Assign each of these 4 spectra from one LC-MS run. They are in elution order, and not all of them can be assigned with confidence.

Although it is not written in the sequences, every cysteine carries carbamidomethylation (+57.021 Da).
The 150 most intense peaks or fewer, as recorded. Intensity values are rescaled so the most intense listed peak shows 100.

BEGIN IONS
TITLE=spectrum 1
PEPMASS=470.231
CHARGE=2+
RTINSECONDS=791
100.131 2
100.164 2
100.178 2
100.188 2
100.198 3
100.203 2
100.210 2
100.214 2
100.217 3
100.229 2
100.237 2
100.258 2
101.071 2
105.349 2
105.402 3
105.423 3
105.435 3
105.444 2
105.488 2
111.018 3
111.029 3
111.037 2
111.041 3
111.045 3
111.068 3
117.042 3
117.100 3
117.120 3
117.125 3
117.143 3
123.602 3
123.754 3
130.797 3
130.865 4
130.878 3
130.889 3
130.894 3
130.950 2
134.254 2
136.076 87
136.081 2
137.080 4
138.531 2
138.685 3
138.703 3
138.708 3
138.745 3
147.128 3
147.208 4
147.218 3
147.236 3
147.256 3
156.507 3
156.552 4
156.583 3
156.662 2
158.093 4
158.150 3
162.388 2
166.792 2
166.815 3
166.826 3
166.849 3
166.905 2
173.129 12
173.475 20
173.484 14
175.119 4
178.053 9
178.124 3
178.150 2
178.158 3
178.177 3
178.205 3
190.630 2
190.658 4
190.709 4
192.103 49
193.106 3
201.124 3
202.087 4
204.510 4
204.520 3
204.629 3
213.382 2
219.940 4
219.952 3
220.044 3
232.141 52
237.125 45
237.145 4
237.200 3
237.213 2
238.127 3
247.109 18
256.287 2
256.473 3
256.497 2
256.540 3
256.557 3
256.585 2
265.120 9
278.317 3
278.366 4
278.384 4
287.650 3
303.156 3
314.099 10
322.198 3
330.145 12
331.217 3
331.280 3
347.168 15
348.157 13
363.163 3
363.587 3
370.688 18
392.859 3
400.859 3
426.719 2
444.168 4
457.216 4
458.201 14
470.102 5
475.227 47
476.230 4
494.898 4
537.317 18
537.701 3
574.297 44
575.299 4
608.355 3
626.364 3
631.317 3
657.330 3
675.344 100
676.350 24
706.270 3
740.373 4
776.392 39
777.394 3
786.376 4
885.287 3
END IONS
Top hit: YTTVQDGR
Estimated probability: 99%
Assignments: 175.119 = y1, 232.141 = y2, 347.168 = y3, 475.227 = y4, 574.297 = y5, 287.650 = y5++, 675.344 = y6, 776.392 = y7, 265.120 = b2, 158.093 = y1-NH3, 330.145 = y3-NH3, 457.216 = y4-H2O, 458.201 = y4-NH3, 657.330 = y6-H2O, 247.109 = b2-H2O, 348.157 = b3-H2O, 237.125 = a2, 173.129 = TV-CO internal, 201.124 = TV internal, 101.071 = imm. Q, 136.076 = imm. Y, 137.080 = imm. Y isotope, 476.230 = y4 isotope, 575.299 = y5 isotope, 676.350 = y6 isotope, 777.394 = y7 isotope

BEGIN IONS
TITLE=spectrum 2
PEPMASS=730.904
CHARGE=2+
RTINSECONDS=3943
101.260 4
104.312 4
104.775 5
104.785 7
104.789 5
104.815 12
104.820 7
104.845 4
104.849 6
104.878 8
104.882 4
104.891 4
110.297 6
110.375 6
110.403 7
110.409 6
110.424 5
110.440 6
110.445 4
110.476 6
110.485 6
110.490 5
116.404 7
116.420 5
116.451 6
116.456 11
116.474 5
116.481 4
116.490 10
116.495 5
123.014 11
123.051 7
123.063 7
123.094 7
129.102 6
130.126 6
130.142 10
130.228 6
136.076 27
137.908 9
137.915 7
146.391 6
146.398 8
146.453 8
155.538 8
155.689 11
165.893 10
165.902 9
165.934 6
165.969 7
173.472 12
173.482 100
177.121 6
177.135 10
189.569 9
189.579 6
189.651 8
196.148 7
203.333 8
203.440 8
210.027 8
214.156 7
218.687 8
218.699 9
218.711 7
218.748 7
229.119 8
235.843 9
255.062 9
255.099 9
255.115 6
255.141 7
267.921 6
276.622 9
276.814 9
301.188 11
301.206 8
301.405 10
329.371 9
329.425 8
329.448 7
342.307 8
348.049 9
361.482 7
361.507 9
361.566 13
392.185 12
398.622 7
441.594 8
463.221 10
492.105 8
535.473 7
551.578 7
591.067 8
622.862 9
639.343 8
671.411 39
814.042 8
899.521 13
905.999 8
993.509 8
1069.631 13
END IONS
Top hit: DLYAVVEPGVVTAK
Estimated probability: 70%
Assignments: 671.411 = y7, 899.521 = y9, 1069.631 = y11, 229.119 = b2, 392.185 = b3, 463.221 = b4, 129.102 = y1-H2O, 301.188 = y3-H2O, 136.076 = imm. Y

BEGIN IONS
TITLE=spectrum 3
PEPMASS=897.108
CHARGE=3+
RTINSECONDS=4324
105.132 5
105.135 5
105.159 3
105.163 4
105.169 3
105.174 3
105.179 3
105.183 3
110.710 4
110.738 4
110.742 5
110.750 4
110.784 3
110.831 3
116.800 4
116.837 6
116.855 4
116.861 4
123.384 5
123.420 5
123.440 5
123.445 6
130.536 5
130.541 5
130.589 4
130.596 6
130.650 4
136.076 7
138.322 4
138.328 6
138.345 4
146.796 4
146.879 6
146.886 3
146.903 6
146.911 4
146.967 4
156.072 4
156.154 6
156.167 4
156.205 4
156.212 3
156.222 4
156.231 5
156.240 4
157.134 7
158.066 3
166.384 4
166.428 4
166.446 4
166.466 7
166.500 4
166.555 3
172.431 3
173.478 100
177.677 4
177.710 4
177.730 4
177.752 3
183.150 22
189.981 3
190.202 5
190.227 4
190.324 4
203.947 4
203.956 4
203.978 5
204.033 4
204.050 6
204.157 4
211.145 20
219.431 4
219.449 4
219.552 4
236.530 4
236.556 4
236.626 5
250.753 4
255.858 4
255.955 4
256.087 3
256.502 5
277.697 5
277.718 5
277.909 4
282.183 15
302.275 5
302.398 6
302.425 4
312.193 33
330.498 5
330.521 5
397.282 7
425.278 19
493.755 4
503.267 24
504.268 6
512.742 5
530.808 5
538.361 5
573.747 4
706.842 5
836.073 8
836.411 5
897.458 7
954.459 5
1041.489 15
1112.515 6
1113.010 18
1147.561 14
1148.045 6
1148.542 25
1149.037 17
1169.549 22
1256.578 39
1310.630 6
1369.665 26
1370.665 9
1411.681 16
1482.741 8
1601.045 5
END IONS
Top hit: AIPIAGNAGDQQAATYGN(deam)ACLKPGMAK
Estimated probability: 85%
Assignments: 503.267 = y5, 1147.561 = y11, 1310.630 = y12, 1411.681 = y13, 1112.515 = y22++, 1148.045 = y23++, 282.183 = b3, 157.134 = a2, 136.076 = imm. Y, 504.268 = y5 isotope

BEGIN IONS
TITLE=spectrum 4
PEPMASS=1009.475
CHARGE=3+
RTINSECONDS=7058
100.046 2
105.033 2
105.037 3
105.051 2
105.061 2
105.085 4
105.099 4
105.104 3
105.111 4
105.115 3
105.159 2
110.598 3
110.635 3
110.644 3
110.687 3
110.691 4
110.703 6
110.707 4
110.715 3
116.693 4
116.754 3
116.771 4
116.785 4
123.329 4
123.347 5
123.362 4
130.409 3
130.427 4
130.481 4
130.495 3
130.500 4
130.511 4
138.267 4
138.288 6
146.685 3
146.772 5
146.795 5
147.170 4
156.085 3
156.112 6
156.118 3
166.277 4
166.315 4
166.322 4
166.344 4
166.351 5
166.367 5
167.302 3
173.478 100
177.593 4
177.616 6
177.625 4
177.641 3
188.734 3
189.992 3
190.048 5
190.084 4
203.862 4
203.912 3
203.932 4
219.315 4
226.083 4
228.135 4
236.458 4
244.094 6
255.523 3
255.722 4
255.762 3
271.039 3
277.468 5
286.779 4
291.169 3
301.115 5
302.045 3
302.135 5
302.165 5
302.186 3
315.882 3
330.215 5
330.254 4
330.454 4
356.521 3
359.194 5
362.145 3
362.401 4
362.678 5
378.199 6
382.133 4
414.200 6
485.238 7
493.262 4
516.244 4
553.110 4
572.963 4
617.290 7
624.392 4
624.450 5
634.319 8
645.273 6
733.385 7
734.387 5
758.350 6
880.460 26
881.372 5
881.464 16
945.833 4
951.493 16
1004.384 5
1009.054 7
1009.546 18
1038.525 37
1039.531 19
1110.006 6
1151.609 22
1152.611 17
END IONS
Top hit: GGDALACISGDDN(deam)GTINELLSAFVQQSGSK at M+1
Estimated probability: 80%
Other contenders: GGDALACISGDDNGTIN(deam)ELLSAFVQQSGSK at M+1 (10%)
Assignments for the leading candidate: 291.169 = y3, 378.199 = y4, 634.319 = y6, 733.385 = y7, 880.460 = y8, 951.493 = y9, 1038.525 = y10, 1151.609 = y11, 301.115 = b4, 414.200 = b5, 485.238 = b6, 645.273 = b7, 758.350 = b8, 617.290 = y6-NH3, 244.094 = GDA internal, 734.387 = y7 isotope, 881.464 = y8 isotope, 1039.531 = y10 isotope, 1152.611 = y11 isotope

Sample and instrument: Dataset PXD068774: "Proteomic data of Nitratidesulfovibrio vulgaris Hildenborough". The sample analysed here came from Nitratidesulfovibrio vulgaris str. Hildenborough. Recorded for this sample: strain: Hildenborough DSM 644; material: whole cell pellet; treatment: no sulfamethoxazole; dose: 0 µM; medium: hydrogen, acetate, sulfate; time: day 31, late stationary phase; extract: tryptic digest of crude extract. Protein digestion was performed with trypsin. Measured on Orbitrap Fusion (HCD).